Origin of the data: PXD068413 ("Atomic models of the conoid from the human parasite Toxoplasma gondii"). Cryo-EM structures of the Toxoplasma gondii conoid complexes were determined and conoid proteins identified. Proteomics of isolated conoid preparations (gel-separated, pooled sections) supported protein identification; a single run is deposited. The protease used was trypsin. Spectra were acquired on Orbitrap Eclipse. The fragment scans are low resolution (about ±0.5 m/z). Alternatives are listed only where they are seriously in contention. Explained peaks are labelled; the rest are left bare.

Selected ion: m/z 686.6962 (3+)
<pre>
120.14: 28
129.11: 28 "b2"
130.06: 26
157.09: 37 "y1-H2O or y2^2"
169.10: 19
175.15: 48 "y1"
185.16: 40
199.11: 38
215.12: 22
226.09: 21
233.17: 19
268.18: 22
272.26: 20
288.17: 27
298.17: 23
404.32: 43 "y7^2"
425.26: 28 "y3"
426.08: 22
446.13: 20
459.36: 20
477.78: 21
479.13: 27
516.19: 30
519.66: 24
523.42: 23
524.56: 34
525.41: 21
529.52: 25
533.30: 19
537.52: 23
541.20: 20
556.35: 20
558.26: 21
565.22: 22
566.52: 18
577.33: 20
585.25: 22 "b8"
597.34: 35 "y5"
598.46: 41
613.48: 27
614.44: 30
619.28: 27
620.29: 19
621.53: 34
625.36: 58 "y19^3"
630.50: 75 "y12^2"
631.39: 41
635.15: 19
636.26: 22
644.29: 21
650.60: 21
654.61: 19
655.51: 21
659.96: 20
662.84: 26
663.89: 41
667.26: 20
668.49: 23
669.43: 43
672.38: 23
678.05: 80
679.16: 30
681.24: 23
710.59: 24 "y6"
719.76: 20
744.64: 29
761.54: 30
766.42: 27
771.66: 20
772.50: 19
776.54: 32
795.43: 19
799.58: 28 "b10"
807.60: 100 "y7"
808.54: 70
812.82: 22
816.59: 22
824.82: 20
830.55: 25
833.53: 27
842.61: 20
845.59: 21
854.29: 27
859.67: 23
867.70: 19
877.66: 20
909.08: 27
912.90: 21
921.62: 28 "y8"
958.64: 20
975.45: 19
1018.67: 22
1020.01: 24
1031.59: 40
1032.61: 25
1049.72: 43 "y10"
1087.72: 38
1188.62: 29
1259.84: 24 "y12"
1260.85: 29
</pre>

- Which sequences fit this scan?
    GAGPASSGTLPLGANPLGDLHR: 99%

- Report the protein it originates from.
  Gas41, putative (TGME49_215730, A0A125YVF1), residues 330 to 351.